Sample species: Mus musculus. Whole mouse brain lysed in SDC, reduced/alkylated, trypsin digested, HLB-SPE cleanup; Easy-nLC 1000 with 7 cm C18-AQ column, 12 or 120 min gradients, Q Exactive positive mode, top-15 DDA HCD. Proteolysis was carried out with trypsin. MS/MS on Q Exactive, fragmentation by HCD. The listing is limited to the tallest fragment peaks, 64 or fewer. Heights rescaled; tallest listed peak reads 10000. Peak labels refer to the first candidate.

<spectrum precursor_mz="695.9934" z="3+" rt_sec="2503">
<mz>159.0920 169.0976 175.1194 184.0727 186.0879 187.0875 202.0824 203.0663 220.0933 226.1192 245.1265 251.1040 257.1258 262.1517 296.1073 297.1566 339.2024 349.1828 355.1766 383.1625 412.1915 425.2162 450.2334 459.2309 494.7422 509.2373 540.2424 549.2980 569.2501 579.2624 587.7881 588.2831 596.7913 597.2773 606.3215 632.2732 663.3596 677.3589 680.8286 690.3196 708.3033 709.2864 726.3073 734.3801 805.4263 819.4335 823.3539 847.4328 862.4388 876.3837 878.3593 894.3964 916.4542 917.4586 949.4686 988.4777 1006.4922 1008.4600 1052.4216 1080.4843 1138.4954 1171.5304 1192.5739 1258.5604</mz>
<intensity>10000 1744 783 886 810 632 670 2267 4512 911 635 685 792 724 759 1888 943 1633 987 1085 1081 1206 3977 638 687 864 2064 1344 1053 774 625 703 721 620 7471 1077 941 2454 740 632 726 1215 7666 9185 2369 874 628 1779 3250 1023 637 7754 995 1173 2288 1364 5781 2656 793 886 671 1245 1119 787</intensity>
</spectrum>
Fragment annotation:
y1 +R: 175.1194
y2 +S: 262.1517
y3 +S: 349.1828
y4 +T: 450.2334
y5 +V: 549.2980
y6 +G: 606.3215
y7 +A: 677.3589
y8 +G: 734.3801
y10 +GA: 862.4388
y11 +S: 949.4686
y12 +G: 1006.4922
y13 +W: 1192.5739
y13++: 596.7913
y15++ +PA: 680.8286
y19+++: 597.2773
b2 +PA: 169.0976
b3 +Q: 297.1566
b4 +Q: 425.2162
b5 +D: 540.2424
b7 +GE: 726.3073
b8 +P: 823.3539
b9 +A: 894.3964
b10 +W: 1080.4843
y2-NH3: 245.1265
y12-H2O: 988.4777
y12-H2O++: 494.7422
y13-H2O++: 587.7881
y13-NH3++: 588.2831
b7-H2O: 708.3033
b7-NH3: 709.2864
b9-H2O: 876.3837
parent-NH3+++: 690.3196
internal GSG-H2O: 184.0727
internal GAG: 186.0879
internal GSG: 202.0824
internal QQ: 257.1258
internal PAW: 355.1766
Imm-W: 159.0920
Rank 1: PAQQDGEPAWGSGAGAGVTSSR (very high, 99%)
Modified residues: none
Monoisotopic mass: 2084.9512 Da
Error: +3.5 ppm
Matched intensity: 73%
Bonds covered: 18 of 21
From protein: Reticulon-1 (Rtn1, Q8K0T0)
Taxon: Mus musculus
Neutral mass: 2084.958 Da
Stretches of unproven order: P1-A2, G6-E7, G13-A14